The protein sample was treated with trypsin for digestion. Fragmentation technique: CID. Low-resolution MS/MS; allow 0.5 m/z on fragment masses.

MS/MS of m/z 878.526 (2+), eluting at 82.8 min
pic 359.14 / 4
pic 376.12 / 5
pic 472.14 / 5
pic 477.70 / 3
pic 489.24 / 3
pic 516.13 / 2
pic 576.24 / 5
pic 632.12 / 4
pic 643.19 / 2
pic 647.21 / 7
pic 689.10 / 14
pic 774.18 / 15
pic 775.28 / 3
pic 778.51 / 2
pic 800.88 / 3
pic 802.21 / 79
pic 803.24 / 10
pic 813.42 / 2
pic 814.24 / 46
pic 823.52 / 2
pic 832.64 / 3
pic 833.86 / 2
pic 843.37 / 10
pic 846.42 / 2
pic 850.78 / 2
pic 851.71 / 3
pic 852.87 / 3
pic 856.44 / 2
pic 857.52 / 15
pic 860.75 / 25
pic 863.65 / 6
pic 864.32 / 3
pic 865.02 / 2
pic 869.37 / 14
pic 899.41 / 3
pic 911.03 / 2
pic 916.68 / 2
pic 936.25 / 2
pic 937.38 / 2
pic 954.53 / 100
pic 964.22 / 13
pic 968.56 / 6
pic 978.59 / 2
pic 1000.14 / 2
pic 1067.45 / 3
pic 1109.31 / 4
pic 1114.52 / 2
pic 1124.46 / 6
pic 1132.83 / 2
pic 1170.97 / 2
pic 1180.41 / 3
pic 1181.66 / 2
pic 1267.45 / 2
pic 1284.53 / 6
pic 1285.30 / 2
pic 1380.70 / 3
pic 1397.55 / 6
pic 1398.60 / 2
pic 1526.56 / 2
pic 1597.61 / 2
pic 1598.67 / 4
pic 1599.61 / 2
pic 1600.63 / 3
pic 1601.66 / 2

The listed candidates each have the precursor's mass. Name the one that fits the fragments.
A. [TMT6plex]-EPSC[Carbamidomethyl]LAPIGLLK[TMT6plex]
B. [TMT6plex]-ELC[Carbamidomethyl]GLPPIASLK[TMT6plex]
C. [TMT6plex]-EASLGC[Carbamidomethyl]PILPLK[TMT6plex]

The answer is B. The b and y ion matches total 7 for A, 22 for B and 7 for C.

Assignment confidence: very high
Peak assignments:
ion	m/z
y1	376.12
y7²⁺	477.70
y2	489.24
y3	576.24
b3	632.12
y4	647.21
b4	689.10
a5	774.18
b5	802.21
b5+i	803.24
y6	857.52
precursor-H2O²⁺	869.37
b6	899.41
y7	954.53
y8	1067.45
b8	1109.31
y9	1124.46
b9	1180.41
y10	1284.53
y11	1397.55
y11+i	1398.60